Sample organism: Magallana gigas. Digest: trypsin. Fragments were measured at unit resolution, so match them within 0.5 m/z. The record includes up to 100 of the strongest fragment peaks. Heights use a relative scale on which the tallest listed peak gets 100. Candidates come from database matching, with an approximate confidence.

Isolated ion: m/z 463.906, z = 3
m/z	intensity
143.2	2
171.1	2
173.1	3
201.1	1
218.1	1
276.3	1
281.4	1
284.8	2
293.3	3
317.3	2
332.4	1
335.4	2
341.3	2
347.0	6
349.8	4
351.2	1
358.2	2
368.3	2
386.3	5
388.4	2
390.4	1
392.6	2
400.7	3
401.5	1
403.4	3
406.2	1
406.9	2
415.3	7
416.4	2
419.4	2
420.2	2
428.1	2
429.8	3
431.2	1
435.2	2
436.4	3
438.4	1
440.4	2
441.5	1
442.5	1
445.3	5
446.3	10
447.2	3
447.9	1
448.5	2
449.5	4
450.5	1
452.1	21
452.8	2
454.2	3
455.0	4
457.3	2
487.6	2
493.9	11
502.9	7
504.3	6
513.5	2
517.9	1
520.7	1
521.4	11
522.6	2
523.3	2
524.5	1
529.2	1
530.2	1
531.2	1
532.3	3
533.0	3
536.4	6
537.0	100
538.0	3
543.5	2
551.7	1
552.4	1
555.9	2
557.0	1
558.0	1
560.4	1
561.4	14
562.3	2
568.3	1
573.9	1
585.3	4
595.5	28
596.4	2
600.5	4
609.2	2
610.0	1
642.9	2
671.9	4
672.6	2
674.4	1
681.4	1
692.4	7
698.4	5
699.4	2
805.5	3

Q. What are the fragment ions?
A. 173.1 = b2; 349.8 = b7(2+); 386.3 = b4; 403.4 = y7(2+); 415.3 = b8(2+); 493.9 = y9-H2O(2+); 502.9 = y9(2+); 561.4 = y5; 562.3 = y5 isotope; 585.3 = b6; 692.4 = y6; 698.4 = b7; 699.4 = b7 isotope; 805.5 = y7

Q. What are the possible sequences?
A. GDNVAQLMTLAEK (confident, 99%)

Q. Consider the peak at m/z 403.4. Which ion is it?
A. m/z 403.4 = y7(2+); the last 7 residues (LMTLAEK), charge 2+.

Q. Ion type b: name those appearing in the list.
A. b2, b4, b6, b7 and b8.